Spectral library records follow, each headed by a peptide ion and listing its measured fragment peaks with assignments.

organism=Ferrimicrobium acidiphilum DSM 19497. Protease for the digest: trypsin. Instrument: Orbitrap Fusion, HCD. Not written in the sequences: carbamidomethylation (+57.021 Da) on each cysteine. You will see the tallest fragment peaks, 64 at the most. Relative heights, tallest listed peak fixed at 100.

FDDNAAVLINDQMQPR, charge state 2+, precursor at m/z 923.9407
257.1229	2	int(NAA)
272.1708	18	y2
301.1133	2	int(DNA)
327.1292	2	?
355.1240	4	?
372.1504	4	int(DNAA)
378.1273	2	b3
400.2283	4	y3
416.1412	3	int(DDNA)
454.1908	2	?
470.1504	3	?
471.2199	2	int(INDQ)
487.1783	4	?
492.1729	3	b4
500.1755	2	?
518.1865	4	?
531.2729	2	y4
535.2147	2	a5
546.1828	4	b5-NH3
563.2092	11	b5
569.2187	3	?
586.2463	4	?
589.2244	5	?
599.2101	3	?
616.2323	1	b6-H2O
617.2224	9	b6-NH3
634.2470	11	b6
659.3289	8	y5
682.3057	3	?
688.2903	4	?
698.2790	2	?
699.3242	2	?
705.3240	2	a7
715.3076	2	b7-H2O
716.2886	12	b7-NH3
730.3074	1	?
733.3159	10	b7
747.3234	1	?
774.3535	7	y6
801.3745	2	?
811.3586	1	?
828.3815	2	b8-H2O
829.3726	8	b8-NH3
834.4281	2	?
843.3930	2	?
846.3989	7	b8
871.3694	1	y7-NH3
888.3989	53	y7
899.3774	2	?
915.9200	2	?
942.4579	3	b9-NH3
959.4794	4	b9
984.4543	1	y8-NH3
1001.4833	51	y8
1012.4539	2	?
1097.5435	3	y9-NH3
1114.5674	100	y9
1124.5492	2	?
1196.6252	1	?
1213.6345	50	y10
1223.6179	2	?
1284.6718	38	y11
1355.7079	9	y12
1448.6560	2	?
Confidence in the match: secure

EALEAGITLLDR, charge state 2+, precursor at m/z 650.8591
144.0656	3	?
155.0816	4	?
157.1335	3	int(AL-CO)
173.0922	10	a2
173.1285	2	?
175.1190	10	y1
183.0764	7	b2-H2O
185.1280	2	int(AL)
189.0870	9	?
199.0718	6	?
201.0871	28	b2
215.1029	4	?
215.1393	5	int(IT)
217.0820	14	?
231.0977	13	?
243.1343	17	int(LE)
244.1662	14	?
266.1501	3	?
268.1662	7	?
290.1468	3	y2
296.1613	13	b3-H2O
298.1402	12	?
314.1718	19	b3
316.1505	4	?
318.1299	3	?
325.1863	4	?
330.1299	3	?
343.1993	2	int(AGIT)
345.2130	8	?
371.1922	3	int(LEAG)
397.2094	3	?
398.2414	3	?
403.2304	8	y3
413.1675	4	?
415.2190	3	a4
416.2523	3	?
425.2038	9	b4-H2O
431.1778	15	?
443.2130	5	b4
456.2828	2	?
496.2406	5	b5-H2O
510.2933	2	?
512.2383	4	?
516.3162	10	y4
528.3027	2	?
530.2467	5	?
545.2955	10	?
553.2667	5	b6-H2O
571.2748	4	b6
617.3634	45	y5
658.3790	21	?
730.4482	13	y6
767.3881	2	b8-H2O
771.4629	32	?
787.4693	95	y7
794.3881	4	?
858.5063	100	y8
870.5302	13	?
967.5516	3	?
969.5395	8	y9-H2O
985.5582	40	?
987.5483	67	y9
1084.6245	12	?
1100.6315	18	y10
Confidence in the match: secure